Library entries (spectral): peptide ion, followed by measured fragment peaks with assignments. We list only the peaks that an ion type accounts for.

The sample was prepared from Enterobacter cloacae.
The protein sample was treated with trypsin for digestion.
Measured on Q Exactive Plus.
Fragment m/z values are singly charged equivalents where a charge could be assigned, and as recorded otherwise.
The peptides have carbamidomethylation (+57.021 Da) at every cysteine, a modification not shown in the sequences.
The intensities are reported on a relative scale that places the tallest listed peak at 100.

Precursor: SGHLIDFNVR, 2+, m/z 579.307
86.10 75 imm(L/I)
87.06 4 imm(N)
110.07 98 imm(H)
120.08 29 imm(F)
158.09 5 y(1)-17
175.12 22 y(1)
195.09 7 int. GH
223.16 11 int. HL-28
251.15 17 int. HL
254.13 4 a(3)
264.11 20 b(3)-18
274.19 4 y(2)
282.12 85 b(3)
367.21 12 a(4)
395.20 29 b(4)
535.30 47 y(4)
535.79 3 y(9)^2
570.30 5 p-18^2
623.32 4 b(6)
650.33 46 y(5)
763.41 100 y(6)
876.50 84 y(7)
1013.56 46 y(8)
1157.61 28 p
Assignment confidence: near certain

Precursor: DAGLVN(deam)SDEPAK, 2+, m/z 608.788
84.05 10 imm(E-18)
84.08 20 imm(K-17)
86.10 100 imm(L/I)
129.10 21 y(1)-18
130.09 13 y(1)-17
147.11 24 y(1)
159.08 25 a(2)
187.07 17 b(2)
242.15 18 int. AGL
244.09 67 b(3)
315.20 32 y(3)
329.18 17 a(4)
357.18 18 b(4)
444.25 8 y(4)
646.31 14 y(6)
761.33 62 y(7)
860.40 57 y(8)
1030.52 10 y(10)
Assignment confidence: near certain

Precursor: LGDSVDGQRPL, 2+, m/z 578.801
84.05 12 imm(Q-17)
86.10 100 imm(L/I)
88.04 6 imm(D)
101.07 22 imm(Q)
143.12 7 a(2)
171.11 18 b(2)
229.15 11 y(2)
260.09 10 int. GDS
286.14 20 b(3)
355.16 13 b(4)-18
373.17 7 b(4)
385.26 7 y(3)
570.34 64 y(5)
685.37 97 y(6)
784.43 26 y(7)
871.46 28 y(8)
928.44 7 b(9)
986.49 16 y(9)
1043.51 44 y(10)
Assignment confidence: near certain